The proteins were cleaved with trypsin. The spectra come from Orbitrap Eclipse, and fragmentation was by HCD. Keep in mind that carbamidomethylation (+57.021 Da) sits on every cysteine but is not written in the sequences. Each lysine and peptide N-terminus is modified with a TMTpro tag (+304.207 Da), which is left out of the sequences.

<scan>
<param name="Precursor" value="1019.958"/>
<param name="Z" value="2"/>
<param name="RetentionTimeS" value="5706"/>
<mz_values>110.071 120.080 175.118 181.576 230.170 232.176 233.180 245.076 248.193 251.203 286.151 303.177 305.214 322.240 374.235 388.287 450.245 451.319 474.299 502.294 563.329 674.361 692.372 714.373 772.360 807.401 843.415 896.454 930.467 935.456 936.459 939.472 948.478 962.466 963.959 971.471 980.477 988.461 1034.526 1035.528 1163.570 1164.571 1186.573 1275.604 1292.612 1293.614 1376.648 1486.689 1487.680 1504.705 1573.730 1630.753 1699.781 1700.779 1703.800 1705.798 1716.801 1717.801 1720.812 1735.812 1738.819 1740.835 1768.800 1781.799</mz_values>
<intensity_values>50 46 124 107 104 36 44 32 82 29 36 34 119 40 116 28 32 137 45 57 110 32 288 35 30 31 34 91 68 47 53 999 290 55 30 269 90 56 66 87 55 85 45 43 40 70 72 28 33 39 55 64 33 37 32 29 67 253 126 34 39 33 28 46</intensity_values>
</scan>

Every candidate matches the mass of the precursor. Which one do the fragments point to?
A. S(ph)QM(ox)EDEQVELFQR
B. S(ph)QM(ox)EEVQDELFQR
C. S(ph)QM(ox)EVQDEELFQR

Choice B, S(ph)QM(ox)EEVQDELFQR. In terms of matched b and y ions, the counts are 7 for A, 10 for B and 8 for C.

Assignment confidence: 99%
Ion assignments:
175.118  y1
303.177  y2
450.245  y3
563.329  y4
692.372  y5
807.401  y6
935.456  y7
1034.526  y8
1163.570  y9
1292.612  y10
286.151  y2-NH3
674.361  y5-H2O
502.294  b2-H3PO4
120.080  immonium F
305.214  tag ion
936.459  y7 13C